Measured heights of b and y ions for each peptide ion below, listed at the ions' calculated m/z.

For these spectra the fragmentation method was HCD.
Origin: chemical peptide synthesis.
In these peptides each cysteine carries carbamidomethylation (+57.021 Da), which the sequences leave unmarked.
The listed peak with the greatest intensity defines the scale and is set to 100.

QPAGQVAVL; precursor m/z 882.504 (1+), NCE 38
(354.177,100) = b4+,
(226.119,10) = b2+,
(297.156,7) = b3+,
(482.236,7) = b5+,
(751.410,7) = b8+,
(231.170,4) = y2+,
(652.341,4) = b7+,
(581.304,2) = b6+

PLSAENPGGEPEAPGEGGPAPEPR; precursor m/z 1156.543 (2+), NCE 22
(1360.649,100) = y14+,
(952.437,86) = b10+,
(1063.517,79) = y11+,
(612.299,60) = b6+,
(1700.787,59) = y18+,
(1249.570,47) = b13+,
(498.267,30) = y4+,
(1134.554,23) = y12+,
(1814.830,21) = y19+,
(272.172,20) = y2+,
(1178.532,15) = b12+,
(1051.475,14) = y22++,
(780.400,13) = y8+,
(1532.686,13) = b16+,
(850.897,11) = y18++,
(1489.692,9) = y15+,
(823.394,8) = b9+,
(972.440,8) = y20++,
(1546.713,8) = y16+,
(666.357,6) = y6+,
(766.373,6) = b8+,
(175.119,4) = y1+,
(709.352,4) = b7+,
(1007.959,4) = y21++,
(1943.873,4) = y20+

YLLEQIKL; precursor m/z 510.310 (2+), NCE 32
(743.466,100) = y6+,
(277.155,43) = b2+,
(260.197,34) = y2+,
(630.382,29) = y5+,
(856.550,25) = y7+,
(501.340,10) = y4+,
(373.281,9) = y3+,
(132.102,6) = y1+,
(390.239,4) = b3+,
(647.340,4) = b5+,
(372.237,2) = y6++,
(519.281,2) = b4+,
(760.424,2) = b6+

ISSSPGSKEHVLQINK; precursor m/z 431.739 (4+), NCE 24
(537.621,100) = y15+++,
(675.380,94) = y12++,
(450.589,93) = y12+++,
(479.600,45) = y13+++,
(718.896,26) = y13++,
(508.611,19) = y14+++,
(615.382,15) = y5+,
(626.854,14) = y11++,
(201.123,10) = b2+,
(502.298,7) = y4+,
(261.156,5) = y2+,
(505.749,5) = b10++,
(147.113,4) = y1+,
(374.240,4) = y3+,
(598.343,4) = y10++,
(714.451,4) = y6+,
(555.283,3) = b11++,
(762.412,3) = y14++,
(526.614,2) = b15+++,
(308.195,1) = y5++,
(357.729,1) = y6++,
(426.259,1) = y7++,
(554.827,1) = y9++,
(611.825,1) = b12++

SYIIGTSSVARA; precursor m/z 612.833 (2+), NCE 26
(748.395,100) = y8+,
(861.479,65) = y9+,
(364.187,54) = b3+,
(251.103,49) = b2+,
(691.373,17) = y7+,
(974.563,16) = y10+,
(590.326,13) = y6+,
(477.271,7) = b4+,
(487.785,7) = y10++,
(503.294,6) = y5+,
(317.193,3) = y3+,
(431.243,3) = y9++,
(534.292,3) = b5+,
(246.156,2) = y2+,
(416.262,2) = y4+,
(635.340,1) = b6+

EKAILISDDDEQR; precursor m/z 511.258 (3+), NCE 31
(864.333,100) = y7+,
(662.274,50) = y5+,
(777.301,41) = y6+,
(555.350,39) = b5+,
(547.247,29) = y4+,
(432.220,20) = y3+,
(303.178,18) = y2+,
(442.266,12) = b4+,
(258.145,10) = b2+,
(175.119,8) = y1+,
(668.434,8) = b6+,
(432.670,5) = y7++,
(329.182,4) = b3+,
(977.417,4) = y8+,
(389.154,2) = y6++,
(615.298,2) = b11++,
(278.179,1) = b5++,
(331.641,1) = y5++,
(755.466,1) = b7+

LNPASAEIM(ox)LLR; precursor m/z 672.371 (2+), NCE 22
(558.808,100) = y10++,
(1116.608,10) = y10+,
(228.134,9) = b2+,
(948.518,6) = y8+,
(615.829,3) = y11++,
(790.449,3) = y6+,
(861.486,3) = y7+,
(175.119,2) = y1+,
(396.224,2) = b4+,
(548.323,2) = y4+,
(661.407,2) = y5+,
(1019.555,1) = y9+

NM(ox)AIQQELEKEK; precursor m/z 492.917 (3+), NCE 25
(608.333,100) = y10++,
(572.814,67) = y9++,
(262.086,25) = b2+,
(516.272,17) = y8++,
(681.850,14) = y11++,
(646.377,12) = y5+,
(452.243,9) = y7++,
(333.123,8) = b3+,
(533.293,8) = y4+,
(775.420,7) = y6+,
(446.207,6) = b4+,
(147.113,4) = y1+,
(404.250,4) = y3+,
(903.478,4) = y7+,
(323.692,3) = y5++,
(574.265,3) = b5+,
(702.324,3) = b6+,
(276.155,2) = y2+,
(831.367,2) = b7+,
(1031.537,2) = y8+,
(388.213,1) = y6++

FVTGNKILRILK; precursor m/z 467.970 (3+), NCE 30
(578.382,100) = y10++,
(627.916,21) = y11++,
(247.144,10) = b2+,
(527.858,10) = y9++,
(642.466,8) = y5+,
(147.113,7) = y1+,
(755.550,7) = y6+,
(499.348,4) = y8++,
(260.197,3) = y2+,
(529.382,3) = y4+,
(883.645,2) = y7+,
(442.326,1) = y7++

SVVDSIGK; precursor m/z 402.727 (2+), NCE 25
(618.346,100) = y6+,
(187.108,31) = b2+,
(519.277,17) = y5+,
(404.250,9) = y4+,
(204.134,8) = y2+,
(309.676,3) = y6++,
(317.218,2) = y3+,
(359.211,2) = y7++,
(286.176,1) = b3+,
(717.414,1) = y7+

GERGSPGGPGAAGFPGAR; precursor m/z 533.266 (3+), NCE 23
(462.220,100) = b11++,
(604.320,97) = y6+,
(675.357,64) = y7+,
(497.739,52) = b12++,
(426.702,49) = b10++,
(450.738,44) = y10++,
(400.230,37) = y4+,
(698.322,36) = b8+,
(526.249,16) = b13++,
(547.299,15) = y5+,
(803.416,14) = y9+,
(746.394,12) = y8+,
(398.191,11) = b9++,
(599.784,11) = b14++,
(852.396,10) = b10+,
(923.433,8) = b11+,
(200.619,7) = y4++,
(641.300,6) = b7+,
(349.664,5) = b8++,
(479.249,5) = y11++,
(487.226,5) = b5+,
(1051.492,5) = b13+,
(274.153,4) = y5++,
(556.286,4) = y13++,
(338.182,3) = y7++,
(712.339,3) = b17++,
(373.701,2) = y8++,
(303.178,1) = y3+,
(900.469,1) = y10+,
(1198.560,1) = b14+

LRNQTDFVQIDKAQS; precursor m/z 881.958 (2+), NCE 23
(829.436,100) = b14++,
(765.407,76) = b13++,
(974.505,29) = b8+,
(728.369,27) = b6+,
(1215.648,24) = b10+,
(1330.675,24) = b11+,
(1102.564,23) = b9+,
(1035.547,22) = y9+,
(433.241,21) = y4+,
(548.267,20) = y5+,
(729.889,15) = b12++,
(789.410,12) = y7+,
(661.352,9) = y6+,
(875.437,8) = b7+,
(1458.770,5) = b12+,
(234.108,4) = y2+,
(305.146,4) = y3+,
(551.786,4) = b9++,
(608.328,4) = b10++,
(888.479,3) = y8+